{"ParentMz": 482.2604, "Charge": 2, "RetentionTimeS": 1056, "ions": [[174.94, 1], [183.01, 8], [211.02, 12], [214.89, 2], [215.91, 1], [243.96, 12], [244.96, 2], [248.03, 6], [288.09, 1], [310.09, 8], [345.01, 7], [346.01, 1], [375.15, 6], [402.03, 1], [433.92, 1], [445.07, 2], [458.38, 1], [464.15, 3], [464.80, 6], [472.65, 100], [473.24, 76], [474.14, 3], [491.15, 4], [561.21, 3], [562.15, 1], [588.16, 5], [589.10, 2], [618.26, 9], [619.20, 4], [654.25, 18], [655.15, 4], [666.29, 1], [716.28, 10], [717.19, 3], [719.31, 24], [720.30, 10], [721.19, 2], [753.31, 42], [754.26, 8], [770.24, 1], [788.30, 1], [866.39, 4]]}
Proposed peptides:
#1 PLVYGGETK - almost certain
Modified residues: none
Precursor mass error: -1.1 ppm
Matched intensity: 30%
Bond coverage: 5 of 8
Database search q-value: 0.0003
Order taken from the database: G5-E7, T8-K9
Explained peaks: 248.03: y2; 491.15: y5; 654.25: y6; 753.31: y7; 866.39: y8; 211.02: b2; 310.09: b3; 716.28: b7; 183.01: a2; 655.15: y6 isotope; 717.19: b7 isotope; 754.26: y7 isotope

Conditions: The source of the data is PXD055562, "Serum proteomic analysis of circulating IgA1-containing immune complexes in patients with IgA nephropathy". Species sampled: Homo sapiens. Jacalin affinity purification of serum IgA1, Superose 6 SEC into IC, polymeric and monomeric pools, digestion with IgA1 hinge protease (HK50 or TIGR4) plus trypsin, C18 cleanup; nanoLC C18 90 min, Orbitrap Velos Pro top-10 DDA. enzyme=trypsin. Spectra were acquired on LTQ Orbitrap Velos. Fragments were measured at unit resolution, so match them within 0.5 m/z.